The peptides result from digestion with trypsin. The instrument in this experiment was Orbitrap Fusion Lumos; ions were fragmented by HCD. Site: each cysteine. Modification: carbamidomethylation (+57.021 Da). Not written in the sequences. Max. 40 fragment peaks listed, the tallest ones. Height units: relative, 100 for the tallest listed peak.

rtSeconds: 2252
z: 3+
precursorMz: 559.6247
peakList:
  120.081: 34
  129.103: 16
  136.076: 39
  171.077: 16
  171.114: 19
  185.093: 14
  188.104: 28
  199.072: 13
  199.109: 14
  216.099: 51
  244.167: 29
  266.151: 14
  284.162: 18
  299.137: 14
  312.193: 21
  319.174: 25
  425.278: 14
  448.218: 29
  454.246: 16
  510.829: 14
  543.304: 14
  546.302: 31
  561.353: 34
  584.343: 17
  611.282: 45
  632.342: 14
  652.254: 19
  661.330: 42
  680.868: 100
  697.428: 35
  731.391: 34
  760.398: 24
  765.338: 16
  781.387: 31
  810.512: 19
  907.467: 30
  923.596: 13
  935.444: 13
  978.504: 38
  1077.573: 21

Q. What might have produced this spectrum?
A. NTTPSVVAFVDGGERK [secure, 99%]

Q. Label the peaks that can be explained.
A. {"546.30": "y5", "661.33": "y6", "760.40": "y7", "907.47": "y8", "978.50": "y9", "1077.57": "y10", "632.34": "y12^2", "680.87": "y13^2", "454.25": "y13^3", "731.39": "y14^2", "216.10": "b2", "129.10": "y1-H2O", "199.07": "b2-NH3", "299.14": "b3-H2O", "188.10": "a2", "171.11": "int VA", "185.09": "int PS", "199.11": "int TP", "266.15": "int PSV-H2O", "284.16": "int PSV", "120.08": "immonium F"}
Likely also present: ESGCHVIIGLYEGSR, 3+, precursor 559.61. Ions: y3 319.17, y4 448.22, y5 611.28, y7 781.39